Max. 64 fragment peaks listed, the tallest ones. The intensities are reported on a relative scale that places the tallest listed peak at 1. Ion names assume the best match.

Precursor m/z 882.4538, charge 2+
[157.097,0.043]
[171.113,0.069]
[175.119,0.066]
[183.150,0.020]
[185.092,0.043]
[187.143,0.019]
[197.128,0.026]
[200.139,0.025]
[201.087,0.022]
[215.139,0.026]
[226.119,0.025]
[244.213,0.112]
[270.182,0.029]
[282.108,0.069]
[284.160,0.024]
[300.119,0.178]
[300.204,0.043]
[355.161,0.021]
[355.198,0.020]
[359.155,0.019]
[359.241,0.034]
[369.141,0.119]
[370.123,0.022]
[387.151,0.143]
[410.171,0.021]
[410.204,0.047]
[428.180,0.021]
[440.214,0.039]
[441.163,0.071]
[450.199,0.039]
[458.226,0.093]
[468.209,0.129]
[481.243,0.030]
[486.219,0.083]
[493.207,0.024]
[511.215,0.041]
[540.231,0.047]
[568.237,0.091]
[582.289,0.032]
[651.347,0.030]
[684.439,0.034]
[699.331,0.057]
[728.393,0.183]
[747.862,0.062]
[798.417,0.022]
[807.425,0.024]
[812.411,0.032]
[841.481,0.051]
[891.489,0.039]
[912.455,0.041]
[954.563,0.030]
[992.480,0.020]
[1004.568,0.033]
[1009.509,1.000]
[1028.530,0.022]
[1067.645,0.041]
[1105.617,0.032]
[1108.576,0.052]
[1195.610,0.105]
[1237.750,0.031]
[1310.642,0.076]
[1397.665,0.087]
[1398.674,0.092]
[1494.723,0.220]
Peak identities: y1 = 175.119 | y3 = 359.241 | y5 = 651.347 | y6 = 798.417 | y7 = 912.455 | y8 = 1009.509 | y9 = 1108.576 | y10 = 1195.610 | y11 = 1310.642 | y12 = 1397.665 | y12++ = 699.331 | y13 = 1494.723 | y13++ = 747.862 | b2 = 171.113 | b3 = 270.182 | y8-NH3 = 992.480 | int GV = 157.097 | int PS = 185.092 | int VP = 197.128 | int EA = 201.087 | int PSD-H2O = 282.108 | int VPS = 284.160 | int PSD = 300.119 | int PSDS = 387.151 | int PSDSV = 486.219 | int FYEA = 511.215 | y12 isotope = 1398.674
Candidate: IGVPSDSVPNFYEALR
Assignment confidence: 0.99
Chemical formula: C80H122N20O25 | Monoisotopic mass: 1762.8890 Da | Precursor mass error: +2.3 ppm | Matched intensity: 62% | Backbone bonds with an ion: 12 of 15 | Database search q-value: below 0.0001 | Taxon: Entamoeba histolytica | Order not fixed by the main ion series: I1-G2, Y12-E13, A14-L15

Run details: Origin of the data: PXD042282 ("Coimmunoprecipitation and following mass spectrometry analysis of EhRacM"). Origin (species): Entamoeba histolytica HM-1:IMSS. Conditions of this sample: strain: HM-1:IMSS; material: trophozoites; genotype: HA-EhRacM overexpression; treatment: DSP crosslinking; medium: BIS medium; extract: anti-HA co-immunoprecipitation eluate. Digestion protease: trypsin. The mass spectrometer used for acquisition was Orbitrap Fusion Lumos.